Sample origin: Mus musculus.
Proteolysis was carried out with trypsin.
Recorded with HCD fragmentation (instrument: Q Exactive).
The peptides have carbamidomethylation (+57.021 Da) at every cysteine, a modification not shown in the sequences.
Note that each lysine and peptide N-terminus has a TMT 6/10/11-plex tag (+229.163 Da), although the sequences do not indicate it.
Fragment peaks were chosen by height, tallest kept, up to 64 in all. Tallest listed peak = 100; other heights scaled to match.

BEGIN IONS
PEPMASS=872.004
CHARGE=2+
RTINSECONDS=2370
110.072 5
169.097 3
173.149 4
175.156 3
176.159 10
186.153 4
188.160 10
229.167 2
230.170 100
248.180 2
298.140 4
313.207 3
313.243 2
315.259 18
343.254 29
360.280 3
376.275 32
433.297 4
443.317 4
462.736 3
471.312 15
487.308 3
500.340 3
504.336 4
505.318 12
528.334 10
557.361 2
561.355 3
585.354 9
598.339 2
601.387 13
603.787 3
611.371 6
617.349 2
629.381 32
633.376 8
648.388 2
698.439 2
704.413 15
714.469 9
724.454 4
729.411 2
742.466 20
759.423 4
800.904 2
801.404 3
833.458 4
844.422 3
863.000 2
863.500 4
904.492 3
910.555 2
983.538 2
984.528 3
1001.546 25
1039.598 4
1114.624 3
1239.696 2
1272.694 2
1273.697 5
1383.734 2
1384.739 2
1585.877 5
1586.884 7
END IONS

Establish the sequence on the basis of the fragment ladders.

For the precursor at m/z 872.004 in charge state 2+, the neutral mass is 1741.993 Da.

y ions in order from the C-terminus, measured from water plus a proton (19.018):
y1 376.275: +357.257 = K(+229.16)
y2 505.318: +129.043 = E
y3 633.376: +128.058 = Q
y4 704.413: +71.037 = A
y5 833.458: +129.045 = E
y6 904.492: +71.034 = A
y7 1001.546: +97.054 = P
y8 1114.624: +113.078 = L/I
y10 1272.694: +158.070 = perhaps A + S, or G + T (order unknown)
Last y ion to whole peptide (MH+): 470.31 = perhaps L/I + Q, after taking off the terminal +229.16 (order unknown)

b series (read from the N-terminus; start 1.007, a proton):
b1 343.254: +342.247 = L/I with the terminal +229.16
b2 471.312: +128.058 = Q
b3 528.334: +57.022 = G
b4 629.381: +101.047 = T
b5 742.466: +113.085 = L/I
b7 910.555: +168.089 = perhaps A + P (order unknown)
b8 1039.598: +129.043 = E

The matched sequence, LQGTLPAEAQEK, has a theoretical mass of 1741.998 Da. Telling L from I takes more than these masses.

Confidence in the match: 99%
Matched peaks: tag ion = 230.170, b4 = 629.381, y1 = 376.275, b1 = 343.254, y7 = 1001.546, b5 = 742.466, a1 = 315.259, b2 = 471.312, y4 = 704.413, a4 = 601.387, y2 = 505.318, b3 = 528.334, a5 = 714.469, y3 = 633.376, b4-H2O = 611.371, int. PAE = 298.140, a2 = 443.317, b5-H2O = 724.454, y5 = 833.458, b8 = 1039.598, precursor-NH3++ = 863.500, y6 = 904.492, y8 = 1114.624, y7-NH3 = 984.528, y2-H2O = 487.308, a3 = 500.340, int. PA = 169.097, y10 = 1272.694, b7 = 910.555, y11-NH3 M+1 = 1384.739, precursor-H2O++ = 863.000, y7-H2O = 983.538, y11-NH3 = 1383.734